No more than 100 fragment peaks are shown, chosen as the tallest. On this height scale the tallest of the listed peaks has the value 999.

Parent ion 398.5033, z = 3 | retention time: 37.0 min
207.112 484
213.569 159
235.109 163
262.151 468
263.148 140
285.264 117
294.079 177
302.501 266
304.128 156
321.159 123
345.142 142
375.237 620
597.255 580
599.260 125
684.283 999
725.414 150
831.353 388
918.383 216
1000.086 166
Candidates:
#1 STSSFSC[Cysteinyl]LSR [90%]
Modified residues: cysteinylation on C7; Formula: C46H76N14O19S2; Mass error: +2.4 ppm; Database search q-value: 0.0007; Organism: Homo sapiens; Order taken from the database: S1-S3, S9-R10
Matched peaks:
y2 262.151
y3 375.237
y5 684.283
y6 831.353
y7 918.383
b6 597.255
b4-H2O 345.142
SF-CO internal 207.112
SF internal 235.109

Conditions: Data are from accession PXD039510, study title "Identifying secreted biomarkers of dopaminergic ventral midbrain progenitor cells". The sample originates from Homo sapiens. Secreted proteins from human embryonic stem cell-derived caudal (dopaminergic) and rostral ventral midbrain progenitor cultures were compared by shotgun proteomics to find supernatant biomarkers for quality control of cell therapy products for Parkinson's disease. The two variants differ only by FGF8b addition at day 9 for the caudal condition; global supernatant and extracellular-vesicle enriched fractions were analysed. Sample details: method: label-free LC-MS/MS, Q Exactive HF-X. Cleaved with trypsin. The spectra were recorded with HCD fragmentation.